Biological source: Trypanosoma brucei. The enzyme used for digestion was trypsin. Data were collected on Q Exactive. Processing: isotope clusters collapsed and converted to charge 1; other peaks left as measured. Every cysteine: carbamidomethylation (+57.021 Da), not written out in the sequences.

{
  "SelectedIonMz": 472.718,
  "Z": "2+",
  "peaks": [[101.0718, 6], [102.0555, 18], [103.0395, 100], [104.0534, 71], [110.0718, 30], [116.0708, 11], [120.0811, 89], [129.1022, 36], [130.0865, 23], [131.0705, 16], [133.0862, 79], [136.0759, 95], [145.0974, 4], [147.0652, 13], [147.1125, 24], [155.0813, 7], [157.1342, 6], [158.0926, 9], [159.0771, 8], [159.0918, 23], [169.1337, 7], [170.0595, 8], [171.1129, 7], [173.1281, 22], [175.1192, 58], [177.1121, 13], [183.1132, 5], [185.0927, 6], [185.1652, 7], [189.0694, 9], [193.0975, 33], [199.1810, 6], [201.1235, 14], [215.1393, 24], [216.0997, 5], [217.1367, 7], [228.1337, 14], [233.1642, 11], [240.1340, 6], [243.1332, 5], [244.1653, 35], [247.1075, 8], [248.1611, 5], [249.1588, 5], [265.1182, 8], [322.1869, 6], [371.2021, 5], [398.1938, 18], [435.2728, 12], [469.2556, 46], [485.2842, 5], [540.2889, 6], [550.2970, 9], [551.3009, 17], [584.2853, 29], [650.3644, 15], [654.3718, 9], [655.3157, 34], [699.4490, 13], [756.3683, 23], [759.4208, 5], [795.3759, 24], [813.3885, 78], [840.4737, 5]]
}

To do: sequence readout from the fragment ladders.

From precursor m/z 472.718 and charge 2+, the neutral mass comes to 943.421 Da.

y series, C-terminal end first, starting from the mass of water plus a proton (19.018):
y1 175.1192: +156.1014 = R
y2 322.1869: +147.0677 = F
y3 469.2556: +147.0687 = F
y4 584.2853: +115.0297 = D
y5 655.3157: +71.0304 = A
y6 756.3683: +101.0526 = T
y7 813.3885: +57.0202 = G
Remaining mass between the last y ion and MH+: 131.04 = M

With a calculated mass of 943.422 Da, MGTADFFR is the matched peptide.

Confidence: confident
Annotation: immonium M (104.0534), immonium F (120.0811), y1-NH3 (158.0926), y1 (175.1192), b2 (189.0694), y2 (322.1869), y7-H2O^2 (398.1938), y3 (469.2556), y4 (584.2853), y5 (655.3157), y6 (756.3683), y7-H2O (795.3759), y7 (813.3885)